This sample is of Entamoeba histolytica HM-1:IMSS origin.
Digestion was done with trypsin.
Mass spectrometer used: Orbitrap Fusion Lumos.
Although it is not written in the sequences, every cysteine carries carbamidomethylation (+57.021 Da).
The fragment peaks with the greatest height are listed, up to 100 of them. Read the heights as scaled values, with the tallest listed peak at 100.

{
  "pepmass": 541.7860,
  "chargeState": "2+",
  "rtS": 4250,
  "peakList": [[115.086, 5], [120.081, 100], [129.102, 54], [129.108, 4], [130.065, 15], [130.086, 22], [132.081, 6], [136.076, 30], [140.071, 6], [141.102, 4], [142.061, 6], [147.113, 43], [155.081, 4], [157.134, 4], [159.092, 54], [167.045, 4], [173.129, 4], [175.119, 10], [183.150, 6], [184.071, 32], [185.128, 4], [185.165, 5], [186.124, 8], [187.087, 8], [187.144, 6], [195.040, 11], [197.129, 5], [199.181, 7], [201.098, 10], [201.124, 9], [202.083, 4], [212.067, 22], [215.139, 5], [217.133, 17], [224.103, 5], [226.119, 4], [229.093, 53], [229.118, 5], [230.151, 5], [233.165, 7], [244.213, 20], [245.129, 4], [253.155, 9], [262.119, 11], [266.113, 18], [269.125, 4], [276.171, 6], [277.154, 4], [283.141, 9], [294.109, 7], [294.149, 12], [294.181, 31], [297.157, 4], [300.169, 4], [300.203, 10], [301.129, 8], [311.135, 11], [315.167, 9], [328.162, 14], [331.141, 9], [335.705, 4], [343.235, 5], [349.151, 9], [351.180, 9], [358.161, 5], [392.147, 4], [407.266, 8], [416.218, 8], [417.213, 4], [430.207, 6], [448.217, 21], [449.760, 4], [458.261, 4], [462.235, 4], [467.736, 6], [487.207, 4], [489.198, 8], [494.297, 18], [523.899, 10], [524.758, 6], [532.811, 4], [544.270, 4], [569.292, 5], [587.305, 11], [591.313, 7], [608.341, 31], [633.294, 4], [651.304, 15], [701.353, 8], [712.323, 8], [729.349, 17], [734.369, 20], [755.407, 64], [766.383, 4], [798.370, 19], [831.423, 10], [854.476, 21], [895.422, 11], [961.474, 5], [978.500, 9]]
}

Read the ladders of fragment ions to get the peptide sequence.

The precursor at m/z 541.7860, charge 2+, has a neutral mass of 1081.557 Da.

Beginning at water plus a proton (19.018), read the y ions from the C-terminus:
y1 147.113: +128.095 = K
y2 294.181: +147.068 = F
y3 407.266: +113.085 = L/I
y4 494.297: +87.031 = S
y5 608.341: +114.044 = N
y6 755.407: +147.066 = F
y7 854.476: +99.069 = V
The last y ion falls 228.09 short of MH+, which corresponds to a gap, perhaps M + P, or N + N

Series: b; read from: N-terminus; start: a proton (1.007):
b2 229.093: +228.086 = a gap, perhaps M + P, or N + N
b3 328.162: +99.069 = V

So far the sequence reads [gap 228.086]VFNSLFK, with masses in place of the unread parts. L = Leu or Ile.

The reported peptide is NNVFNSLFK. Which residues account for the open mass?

NN accounts for the 228.086 gap (calc. 228.086).
The whole peptide comes to 1081.556 Da, against 1081.557 measured.

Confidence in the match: 0.99
Matched peaks:
120.081 immonium F
129.102 y1-18
130.086 y1-17
147.113 y1
201.098 a2
212.067 b2-17
229.093 b2
276.171 y2-18
277.154 y2-17
294.181 y2
297.157 int(NSL-18)
300.169 a3
311.135 b3-17
315.167 int(NSL)
328.162 b3
331.141 int(FNS-18)
349.151 int(FNS)
407.266 y3
448.217 int(VFNS)
462.235 int(FNSL)
494.297 y4
591.313 y5-17
608.341 y5
755.407 y6
854.476 y7